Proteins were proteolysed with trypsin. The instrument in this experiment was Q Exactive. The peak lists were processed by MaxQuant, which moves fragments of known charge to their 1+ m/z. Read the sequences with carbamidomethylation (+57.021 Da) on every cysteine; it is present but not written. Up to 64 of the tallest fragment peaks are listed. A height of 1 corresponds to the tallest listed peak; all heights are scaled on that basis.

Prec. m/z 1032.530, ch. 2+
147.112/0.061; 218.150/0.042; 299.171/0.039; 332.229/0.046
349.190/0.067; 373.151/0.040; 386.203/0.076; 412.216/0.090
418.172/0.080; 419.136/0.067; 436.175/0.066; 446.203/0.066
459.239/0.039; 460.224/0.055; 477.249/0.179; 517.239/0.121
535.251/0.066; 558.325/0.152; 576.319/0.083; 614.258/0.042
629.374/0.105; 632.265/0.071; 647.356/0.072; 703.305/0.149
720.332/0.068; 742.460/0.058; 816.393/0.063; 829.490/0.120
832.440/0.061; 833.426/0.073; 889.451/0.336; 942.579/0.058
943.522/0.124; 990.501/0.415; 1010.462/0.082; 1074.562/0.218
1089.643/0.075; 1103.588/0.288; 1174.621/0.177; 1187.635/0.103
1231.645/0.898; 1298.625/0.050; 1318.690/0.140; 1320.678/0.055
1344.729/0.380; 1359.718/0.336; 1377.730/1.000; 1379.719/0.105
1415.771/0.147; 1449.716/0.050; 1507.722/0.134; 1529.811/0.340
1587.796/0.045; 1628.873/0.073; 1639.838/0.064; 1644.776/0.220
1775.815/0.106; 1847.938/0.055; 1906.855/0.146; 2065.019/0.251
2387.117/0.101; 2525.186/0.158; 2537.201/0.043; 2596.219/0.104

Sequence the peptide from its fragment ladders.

A neutral mass of 2063.045 Da follows from the precursor at m/z 1032.530 with charge 2+.

Stepping through the y ions from the C-terminus, beginning from water plus a proton (19.018):
y1 147.112: +128.094 = K
y2 218.150: +71.038 = A
y3 349.190: +131.040 = M
y4 477.249: +128.059 = Q
y5 576.319: +99.070 = V
y6 647.356: +71.037 = A
y8 832.440: +185.084 = a gap, perhaps A + N, or G + Q
y9 889.451: +57.011 = G
y10 990.501: +101.050 = T
y11 1103.588: +113.087 = L/I
y12 1174.621: +71.033 = A
y13 1231.645: +57.024 = G
y14 1344.729: +113.084 = L/I
y15 1415.771: +71.042 = A
y16 1529.811: +114.040 = N
y17 1628.873: +99.062 = V
Beyond the last y ion, up to the whole peptide (MH+): 435.18 = a stretch that the mass alone does not identify

b series | from N-terminus | start H+ (1.007):
b 436.175: +435.168 = a stretch that the mass alone does not identify
b 535.251: +99.076 = V
b 720.332: +185.081 = a gap, perhaps A + N, or G + Q
b 833.426: +113.094 = L/I
b 1074.562: +241.136 = a gap, perhaps L/I + Q

Combined: [435.168 Da]VNALGALTG[185.084 Da]AVQMAK. These steps give only the mass of each gap. L is written for L/I.

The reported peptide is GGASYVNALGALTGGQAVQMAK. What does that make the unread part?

- GGASY: calculated 435.175, observed 435.168
- GQ: calculated 185.080, observed 185.084
Its calculated mass is 2063.047 Da, and the precursor gives 2063.045.

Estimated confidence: high
Peaks accounted for: y(1) 147.112; y(2) 218.150; int(NAL) 299.171; y(3) 349.190; b(5)-H2O 418.172; b(5) 436.175; y(4)-H2O 459.239; y(4)-NH3 460.224; y(4) 477.249; b(6)-H2O 517.239; b(6) 535.251; y(5) 576.319; b(7)-NH3 632.265; y(6) 647.356; b(8)-NH3 703.305; b(8) 720.332; b(9)-NH3 816.393; y(8) 832.440; b(9) 833.426; y(9) 889.451; y(10) 990.501; b(12) 1074.562; y(11) 1103.588; y(12) 1174.621; y(13) 1231.645; y(14) 1344.729; y(15) 1415.771; y(16) 1529.811; b(18) 1587.796; y(17) 1628.873